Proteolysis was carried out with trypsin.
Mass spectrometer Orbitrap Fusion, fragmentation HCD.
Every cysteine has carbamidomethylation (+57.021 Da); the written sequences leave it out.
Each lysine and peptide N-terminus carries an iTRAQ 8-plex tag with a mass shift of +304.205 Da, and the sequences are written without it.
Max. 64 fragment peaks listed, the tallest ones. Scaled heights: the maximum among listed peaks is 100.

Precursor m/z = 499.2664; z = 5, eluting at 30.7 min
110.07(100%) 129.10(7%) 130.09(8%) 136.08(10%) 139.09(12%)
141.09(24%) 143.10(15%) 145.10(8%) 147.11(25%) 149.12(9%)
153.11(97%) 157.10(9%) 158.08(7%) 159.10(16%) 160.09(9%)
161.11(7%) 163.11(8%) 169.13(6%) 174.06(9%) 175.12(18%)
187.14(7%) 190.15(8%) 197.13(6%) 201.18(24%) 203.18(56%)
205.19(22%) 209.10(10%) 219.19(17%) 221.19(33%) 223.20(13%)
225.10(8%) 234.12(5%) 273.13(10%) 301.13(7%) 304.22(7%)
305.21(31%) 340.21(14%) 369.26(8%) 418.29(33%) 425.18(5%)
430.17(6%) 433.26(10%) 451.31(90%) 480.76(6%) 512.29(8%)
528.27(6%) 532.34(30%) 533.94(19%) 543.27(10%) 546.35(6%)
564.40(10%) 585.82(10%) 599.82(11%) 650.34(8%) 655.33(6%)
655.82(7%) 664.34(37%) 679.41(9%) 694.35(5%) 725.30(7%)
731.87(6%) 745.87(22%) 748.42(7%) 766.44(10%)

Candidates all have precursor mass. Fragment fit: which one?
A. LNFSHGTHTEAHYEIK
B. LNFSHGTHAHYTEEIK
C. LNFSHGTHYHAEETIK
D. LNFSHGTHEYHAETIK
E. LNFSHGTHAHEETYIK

D fits best.

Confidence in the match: 99%
Fragment annotation:
m/z 110.07: Imm-H
m/z 136.08: Imm-Y
m/z 418.29: b1
m/z 425.18: internal GTHE
m/z 430.17: internal HEY
m/z 433.26: y5++
m/z 451.31: y1
m/z 480.76: b6++
m/z 532.34: b2
m/z 543.27: b11+++
m/z 564.40: y2
m/z 599.82: b8++
m/z 655.33: b9-H2O++
m/z 655.82: b9-NH3++
m/z 664.34: b9++
m/z 679.41: b3
m/z 745.87: b10++
m/z 748.42: b4-H2O
m/z 766.44: b4